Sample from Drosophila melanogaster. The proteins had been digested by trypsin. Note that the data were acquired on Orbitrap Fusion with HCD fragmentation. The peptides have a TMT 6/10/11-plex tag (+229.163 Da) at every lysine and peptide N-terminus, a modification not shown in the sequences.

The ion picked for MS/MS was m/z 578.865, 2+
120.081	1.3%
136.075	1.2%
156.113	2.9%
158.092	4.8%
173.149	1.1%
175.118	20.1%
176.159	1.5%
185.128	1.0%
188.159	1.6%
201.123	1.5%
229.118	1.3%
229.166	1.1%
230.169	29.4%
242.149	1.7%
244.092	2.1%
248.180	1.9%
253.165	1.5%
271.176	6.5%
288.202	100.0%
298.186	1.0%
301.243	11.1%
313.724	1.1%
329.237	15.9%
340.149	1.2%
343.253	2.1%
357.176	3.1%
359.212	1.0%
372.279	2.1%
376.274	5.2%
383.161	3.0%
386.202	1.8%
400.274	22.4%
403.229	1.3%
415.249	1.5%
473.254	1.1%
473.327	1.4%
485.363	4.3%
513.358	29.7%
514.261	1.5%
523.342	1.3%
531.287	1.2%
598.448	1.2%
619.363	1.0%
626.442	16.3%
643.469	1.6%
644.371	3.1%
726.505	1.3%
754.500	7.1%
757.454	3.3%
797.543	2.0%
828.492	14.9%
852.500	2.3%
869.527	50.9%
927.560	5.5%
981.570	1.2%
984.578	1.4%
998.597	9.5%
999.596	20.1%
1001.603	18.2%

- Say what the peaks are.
  175.118 (y1 +R); 288.202 (y2 +L); 403.229 (y3 +D); 531.287 (y4 +Q); 644.371 (y5 +L); 757.454 (y6 +I); 828.492 (y7 +A); 329.237 (b1 +V); 400.274 (b2 +A); 513.358 (b3 +I); 626.442 (b4 +L); 754.500 (b5 +Q); 869.527 (b6 +D); 158.092 (y1-NH3); 271.176 (y2-NH3); 386.202 (y3-NH3); 514.261 (y4-NH3); 852.500 (b6-NH3); 301.243 (a1); 372.279 (a2); 485.363 (a3); 598.448 (a4); 726.505 (a5); 185.128 (AI internal); 201.123 (DL-CO internal); 229.118 (DL internal); 242.149 (LQ internal); 244.092 (QD internal); 357.176 (LQD internal); 230.169 (intact tag)

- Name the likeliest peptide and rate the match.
  VAILQDLR
ID confidence: very high